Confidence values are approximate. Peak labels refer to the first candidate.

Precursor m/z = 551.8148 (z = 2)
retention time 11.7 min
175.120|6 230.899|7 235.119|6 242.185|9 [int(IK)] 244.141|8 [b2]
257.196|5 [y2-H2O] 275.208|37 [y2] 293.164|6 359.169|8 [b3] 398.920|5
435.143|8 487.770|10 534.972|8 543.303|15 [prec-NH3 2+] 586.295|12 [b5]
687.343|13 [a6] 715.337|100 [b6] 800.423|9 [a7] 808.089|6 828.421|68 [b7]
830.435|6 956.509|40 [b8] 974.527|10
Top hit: SRDINEIKK
Reliability: secure, 99%
Modified residues: none; Monoisotopic mass: 1101.6142 Da; Error: +0.7 ppm; Intensity explained: 80%; Backbone bonds with an ion: 6 of 8; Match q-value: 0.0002; From protein: 3-dehydroquinate synthase homolog (aq_1922, O67751); Species: Aquifex aeolicus; Order taken from the database: S1-R2, I4-N5

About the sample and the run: In terms of species, the sample is from Aquifex aeolicus. Recorded for this sample: strain: VF5; material: cells; medium: SME mineral medium with H2/CO2 and thiosulfate; time: late exponential phase; extract: soluble fraction. Digest: trypsin. Acquisition: HCD on Q Exactive.